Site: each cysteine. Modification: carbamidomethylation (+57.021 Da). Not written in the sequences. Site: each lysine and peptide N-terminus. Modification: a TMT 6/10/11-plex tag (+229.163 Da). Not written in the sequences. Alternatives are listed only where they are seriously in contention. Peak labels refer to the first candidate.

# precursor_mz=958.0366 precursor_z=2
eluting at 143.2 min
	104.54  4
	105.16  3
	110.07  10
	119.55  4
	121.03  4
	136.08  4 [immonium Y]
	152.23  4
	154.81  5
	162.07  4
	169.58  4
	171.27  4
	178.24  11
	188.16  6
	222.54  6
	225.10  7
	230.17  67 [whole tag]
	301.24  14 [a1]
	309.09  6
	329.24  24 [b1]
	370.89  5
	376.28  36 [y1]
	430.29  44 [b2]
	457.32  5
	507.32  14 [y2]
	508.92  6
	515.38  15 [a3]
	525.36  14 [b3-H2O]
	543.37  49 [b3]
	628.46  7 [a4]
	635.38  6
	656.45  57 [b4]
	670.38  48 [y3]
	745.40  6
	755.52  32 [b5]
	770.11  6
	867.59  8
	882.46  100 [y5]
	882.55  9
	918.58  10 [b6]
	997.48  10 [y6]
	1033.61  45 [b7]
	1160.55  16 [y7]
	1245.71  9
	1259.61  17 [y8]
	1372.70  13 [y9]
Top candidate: VTLIVYDPDYMK
Confidence in the match: secure
Elemental formula: C84[13C]8H145N15[15N]2O24S
Monoisotopic mass: 1914.0578 Da
Precursor error: +0.4 ppm
Intensity explained: 82%
Backbone bonds with an ion: 10 of 11
Protein match: Cytochrome P450 family 4 subfamily A member 11 (CYP4A11, A0ABI7ZPL5)
Location: 95-106
Species: Felis catus

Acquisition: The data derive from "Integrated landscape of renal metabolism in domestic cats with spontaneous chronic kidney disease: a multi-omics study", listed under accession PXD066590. Origin (species): Felis catus. Experimental condition: material: kidney medulla. The digestion used trypsin. The instrument was Orbitrap Fusion Lumos.